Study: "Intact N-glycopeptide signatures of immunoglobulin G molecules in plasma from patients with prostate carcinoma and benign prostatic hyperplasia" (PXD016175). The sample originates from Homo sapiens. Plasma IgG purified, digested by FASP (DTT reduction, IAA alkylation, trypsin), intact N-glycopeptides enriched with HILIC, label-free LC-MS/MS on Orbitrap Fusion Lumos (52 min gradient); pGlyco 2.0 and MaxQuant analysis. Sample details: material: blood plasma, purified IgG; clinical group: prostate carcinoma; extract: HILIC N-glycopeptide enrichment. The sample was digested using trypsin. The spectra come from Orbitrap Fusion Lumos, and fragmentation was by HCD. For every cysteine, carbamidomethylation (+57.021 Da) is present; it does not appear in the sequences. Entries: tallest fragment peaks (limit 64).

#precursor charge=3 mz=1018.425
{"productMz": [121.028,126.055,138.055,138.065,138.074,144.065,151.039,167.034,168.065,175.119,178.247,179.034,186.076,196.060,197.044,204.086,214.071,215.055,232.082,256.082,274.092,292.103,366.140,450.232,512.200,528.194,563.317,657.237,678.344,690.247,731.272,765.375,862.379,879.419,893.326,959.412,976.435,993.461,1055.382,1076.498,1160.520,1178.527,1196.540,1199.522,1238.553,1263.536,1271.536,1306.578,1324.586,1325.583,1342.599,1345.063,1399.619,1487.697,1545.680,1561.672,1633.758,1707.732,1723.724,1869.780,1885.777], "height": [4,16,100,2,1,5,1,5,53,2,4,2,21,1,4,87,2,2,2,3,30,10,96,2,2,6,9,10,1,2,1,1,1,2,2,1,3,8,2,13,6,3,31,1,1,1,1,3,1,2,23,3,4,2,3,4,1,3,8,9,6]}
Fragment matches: 138.055 [oxonium HexNAc fragment], 138.074 [b2-17^2], 144.065 [oxonium HexNAc fragment], 168.065 [oxonium HexNAc-2H2O], 175.119 [y1], 186.076 [oxonium HexNAc-H2O], 204.086 [oxonium HexNAc], 366.140 [oxonium HexHexNAc], 450.232 [y4], 512.200 [oxonium HexHexNAcFuc], 528.194 [oxonium Hex2HexNAc], 563.317 [y5], 678.344 [y6], 765.375 [y7], 879.419 [y8], 976.435 [y9-17], 993.461 [y9], 1487.697 [Y1], 1633.758 [Y1+Fuc]
Likeliest peptide: YKNNSDISSTR carrying about 1769 Da of N-glycan of unsettled composition, probability 0.90